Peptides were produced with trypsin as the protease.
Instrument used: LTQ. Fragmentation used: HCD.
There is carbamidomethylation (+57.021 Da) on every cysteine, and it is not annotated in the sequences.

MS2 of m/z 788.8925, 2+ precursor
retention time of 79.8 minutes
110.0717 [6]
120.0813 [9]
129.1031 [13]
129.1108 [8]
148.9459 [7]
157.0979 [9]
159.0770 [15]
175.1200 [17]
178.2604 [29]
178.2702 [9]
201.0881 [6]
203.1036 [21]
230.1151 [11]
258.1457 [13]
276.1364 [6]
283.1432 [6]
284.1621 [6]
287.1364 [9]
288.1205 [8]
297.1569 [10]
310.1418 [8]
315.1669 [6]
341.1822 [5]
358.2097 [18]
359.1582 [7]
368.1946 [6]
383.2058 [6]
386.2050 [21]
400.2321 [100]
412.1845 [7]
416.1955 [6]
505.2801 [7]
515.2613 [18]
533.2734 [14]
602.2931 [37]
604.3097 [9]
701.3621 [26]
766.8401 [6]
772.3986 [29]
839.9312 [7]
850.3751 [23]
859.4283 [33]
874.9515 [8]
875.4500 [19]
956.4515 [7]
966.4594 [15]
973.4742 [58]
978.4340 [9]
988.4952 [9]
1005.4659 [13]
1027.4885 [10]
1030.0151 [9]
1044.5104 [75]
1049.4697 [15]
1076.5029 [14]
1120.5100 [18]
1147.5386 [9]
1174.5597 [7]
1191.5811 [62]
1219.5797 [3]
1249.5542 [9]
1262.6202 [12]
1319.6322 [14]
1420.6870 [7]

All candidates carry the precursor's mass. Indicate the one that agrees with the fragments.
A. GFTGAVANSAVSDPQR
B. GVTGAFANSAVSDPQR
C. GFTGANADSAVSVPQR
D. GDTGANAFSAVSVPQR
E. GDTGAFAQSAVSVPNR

Selected: B, GVTGAFANSAVSDPQR.

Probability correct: 99%
Annotated peaks:
ion	m/z
y1 +R	175.1200
y3 +PQ	400.2321
y4 +D	515.2613
y5 +S	602.2931
y6 +V	701.3621
y7 +A	772.3986
y8 +S	859.4283
y9 +N	973.4742
y10 +A	1044.5104
y11 +F	1191.5811
y12 +A	1262.6202
y13 +G	1319.6322
y14 +T	1420.6870
b2 +GV	157.0979
b3 +T	258.1457
b4 +G	315.1669
b5 +A	386.2050
b6 +F	533.2734
b7 +A	604.3097
y3-NH3	383.2058
y9-NH3	956.4515
y10-NH3	1027.4885
y11-NH3	1174.5597
b4-H2O	297.1569
b5-H2O	368.1946
a2	129.1031
a5	358.2097
a6	505.2801
int(TGA)	230.1151
int(GAF)	276.1364
Imm-F	120.0813
Likely interfering peptide: SAVAEAAQGMEGEATR/2 at m/z 789.37, with b2 159.0770, y8 850.3751, y9 978.4340, y10 1049.4697, y11 1120.5100, y12 1249.5542